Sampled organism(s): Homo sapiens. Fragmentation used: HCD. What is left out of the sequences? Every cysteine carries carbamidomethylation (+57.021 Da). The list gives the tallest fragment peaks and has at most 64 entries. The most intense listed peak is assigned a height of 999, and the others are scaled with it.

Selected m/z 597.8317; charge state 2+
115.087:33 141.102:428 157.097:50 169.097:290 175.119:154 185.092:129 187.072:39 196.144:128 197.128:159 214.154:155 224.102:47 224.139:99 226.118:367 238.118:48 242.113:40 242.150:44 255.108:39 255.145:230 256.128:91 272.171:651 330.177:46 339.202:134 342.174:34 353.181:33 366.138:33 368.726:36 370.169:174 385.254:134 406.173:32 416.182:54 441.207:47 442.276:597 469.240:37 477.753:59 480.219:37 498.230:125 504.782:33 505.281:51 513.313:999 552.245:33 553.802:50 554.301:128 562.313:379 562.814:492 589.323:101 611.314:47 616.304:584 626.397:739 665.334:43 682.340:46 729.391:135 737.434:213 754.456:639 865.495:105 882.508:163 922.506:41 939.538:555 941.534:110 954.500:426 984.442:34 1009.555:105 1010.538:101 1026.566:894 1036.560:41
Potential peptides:
1. APSGQQLAGLPR (very strong, 99%)
Modified residues: none
Theoretical neutral mass: 1193.6517 Da
Precursor mass error: -2.4 ppm
Matched intensity: 75%
Bond coverage: 11 of 11
Source protein: RUN and FYVE domain-containing protein 4 (RUFY4, Q6ZNE9)
Position in protein: 227-238
Ion assignments:
ion	m/z
y1+ +R	175.12
y2+ +P	272.17
y3+ +L	385.25
y4+ +G	442.28
y5+ +A	513.31
y6+ +L	626.40
y7+ +Q	754.46
y8+ +Q	882.51
y9+ +G	939.54
y10+ +S	1026.57
y11++ +P	562.31
b2+ +AP	169.10
b3+ +S	256.13
b5+ +GQ	441.21
y2-NH3+	255.15
y7-NH3+	737.43
y8-NH3+	865.50
y9-NH3+	922.51
y10-H2O++	504.78
y11-NH3++	553.80
b3-H2O+	238.12
b6-NH3+	552.25
a2+	141.10
parent-NH3++	589.32
PS-CO internal	157.10
PS internal	185.09
QL-CO internal	214.15
PSG-H2O internal	224.10
PSG internal	242.11
QL internal	242.15
AGLP internal	339.20
PSGQ internal	370.17
PSGQQ internal	498.23
PSGQQL internal	611.31
y11++ isotope	562.81